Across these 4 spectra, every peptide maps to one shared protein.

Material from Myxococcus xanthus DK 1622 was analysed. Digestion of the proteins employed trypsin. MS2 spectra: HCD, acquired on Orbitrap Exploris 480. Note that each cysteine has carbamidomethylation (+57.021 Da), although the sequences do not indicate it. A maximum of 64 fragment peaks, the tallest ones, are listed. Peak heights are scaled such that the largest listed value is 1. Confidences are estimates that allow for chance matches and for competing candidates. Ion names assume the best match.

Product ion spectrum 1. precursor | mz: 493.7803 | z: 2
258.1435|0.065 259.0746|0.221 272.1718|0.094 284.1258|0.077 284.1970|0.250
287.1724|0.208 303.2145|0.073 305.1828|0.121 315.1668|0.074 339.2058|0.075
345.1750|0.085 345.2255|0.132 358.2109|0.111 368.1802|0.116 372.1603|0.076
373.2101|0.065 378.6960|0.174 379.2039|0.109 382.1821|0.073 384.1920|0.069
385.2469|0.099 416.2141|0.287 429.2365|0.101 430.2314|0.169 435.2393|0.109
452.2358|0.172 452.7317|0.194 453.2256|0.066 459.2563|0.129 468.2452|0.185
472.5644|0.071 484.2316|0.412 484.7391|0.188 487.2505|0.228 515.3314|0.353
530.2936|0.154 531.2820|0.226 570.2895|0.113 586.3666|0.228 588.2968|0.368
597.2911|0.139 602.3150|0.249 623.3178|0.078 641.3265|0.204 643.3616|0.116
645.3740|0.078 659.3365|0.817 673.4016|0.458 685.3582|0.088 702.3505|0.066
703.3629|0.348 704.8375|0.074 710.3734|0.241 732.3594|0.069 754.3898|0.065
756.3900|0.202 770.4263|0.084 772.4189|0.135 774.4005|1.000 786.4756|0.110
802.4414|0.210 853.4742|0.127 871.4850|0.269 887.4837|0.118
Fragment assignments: 373.21 y3, 430.23 y4, 531.28 y5, 602.32 y6, 703.36 y7, 774.40 y8, 887.48 y9, 284.20 b3, 385.25 b4, 871.49 b9, 685.36 y7-H2O, 756.39 y8-H2O, 378.70 y8-H2O++, 435.24 y9-H2O++, 853.47 b9-H2O, 287.17 int(TGK), 315.17 int(GKE), 345.18 int(ATAT), 358.21 int(ATGK), 416.21 int(TGKE)
Top hit: VLATATGKEP - 99%

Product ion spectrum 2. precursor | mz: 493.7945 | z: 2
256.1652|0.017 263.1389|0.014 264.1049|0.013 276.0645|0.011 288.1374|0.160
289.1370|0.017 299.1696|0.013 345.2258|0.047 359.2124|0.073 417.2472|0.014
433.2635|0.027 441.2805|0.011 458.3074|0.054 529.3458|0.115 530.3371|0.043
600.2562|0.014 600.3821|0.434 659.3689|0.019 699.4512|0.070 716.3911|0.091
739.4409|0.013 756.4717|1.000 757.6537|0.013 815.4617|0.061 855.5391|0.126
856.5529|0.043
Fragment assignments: 345.23 y3, 458.31 y4, 529.35 y5, 600.38 y6, 699.45 y7, 756.47 y8, 855.54 y9, 288.14 b3, 441.28 y4-NH3, 739.44 y8-NH3, 256.17 int(VGV), 299.17 int(GVAA)
Top hit: MVGVAALGLR - 99%

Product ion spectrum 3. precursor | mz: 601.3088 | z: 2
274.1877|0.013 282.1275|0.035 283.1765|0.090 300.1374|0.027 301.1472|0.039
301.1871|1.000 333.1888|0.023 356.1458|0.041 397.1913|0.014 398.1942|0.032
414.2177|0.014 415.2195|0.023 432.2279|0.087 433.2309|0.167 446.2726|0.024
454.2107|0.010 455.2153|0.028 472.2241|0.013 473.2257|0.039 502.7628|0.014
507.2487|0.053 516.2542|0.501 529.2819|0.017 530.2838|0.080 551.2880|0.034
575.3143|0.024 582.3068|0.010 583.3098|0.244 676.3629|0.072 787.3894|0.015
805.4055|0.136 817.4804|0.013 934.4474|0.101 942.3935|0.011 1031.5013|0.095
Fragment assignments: 333.19 y3, 446.27 y4, 575.31 y5, 676.36 y6, 805.41 y7, 934.45 y8, 1031.50 y9, 516.25 y9++, 787.39 y7-H2O, 507.25 y9-H2O++, 356.15 int(PEE), 473.23 int(ETEL)
Top hit: GLPEETELSAR - 99%

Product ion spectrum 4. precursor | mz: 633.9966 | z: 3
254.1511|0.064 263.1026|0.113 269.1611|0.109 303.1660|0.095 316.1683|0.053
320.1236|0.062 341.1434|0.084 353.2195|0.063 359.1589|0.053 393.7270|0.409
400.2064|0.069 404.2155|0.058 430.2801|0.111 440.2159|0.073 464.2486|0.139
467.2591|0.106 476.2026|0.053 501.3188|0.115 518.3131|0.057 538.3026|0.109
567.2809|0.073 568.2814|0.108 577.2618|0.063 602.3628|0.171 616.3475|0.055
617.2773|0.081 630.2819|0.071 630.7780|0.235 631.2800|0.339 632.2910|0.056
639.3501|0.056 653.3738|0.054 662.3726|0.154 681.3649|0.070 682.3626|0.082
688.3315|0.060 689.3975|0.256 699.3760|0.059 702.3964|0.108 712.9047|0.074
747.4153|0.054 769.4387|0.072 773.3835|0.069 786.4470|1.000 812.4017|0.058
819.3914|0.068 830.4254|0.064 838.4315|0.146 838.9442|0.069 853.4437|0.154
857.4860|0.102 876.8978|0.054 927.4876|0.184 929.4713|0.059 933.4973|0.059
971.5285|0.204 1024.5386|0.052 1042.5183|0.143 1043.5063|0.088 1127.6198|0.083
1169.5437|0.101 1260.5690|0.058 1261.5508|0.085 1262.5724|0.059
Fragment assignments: 430.28 y4, 501.32 y5, 602.36 y6, 689.40 y7, 786.45 y8, 393.73 y8++, 857.49 y9, 971.53 y10, 1127.62 y12, 662.37 y14++, 712.90 y15++, 476.20 b5, 773.38 b8, 929.47 b10, 1043.51 b11, 653.37 y14-H2O++, 254.15 int(PVG), 353.22 int(PVGV), 538.30 int(PVGVNA)
Top hit: GVGMMTPVGVNAPSTAAAIR - 99%

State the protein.
Beta-ketoacyl synthase N-terminal domain-containing protein (MXAN_2097, Q1DAJ8).

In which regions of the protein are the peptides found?
GVGMMTPVGVNAPSTAAAIR (9-28), GLPEETELSAR (99-109), VLATATGKEP (221-230), MVGVAALGLR (314-323).

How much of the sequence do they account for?
Of the 354 residues in the protein, the peptides cover 51, or 14%.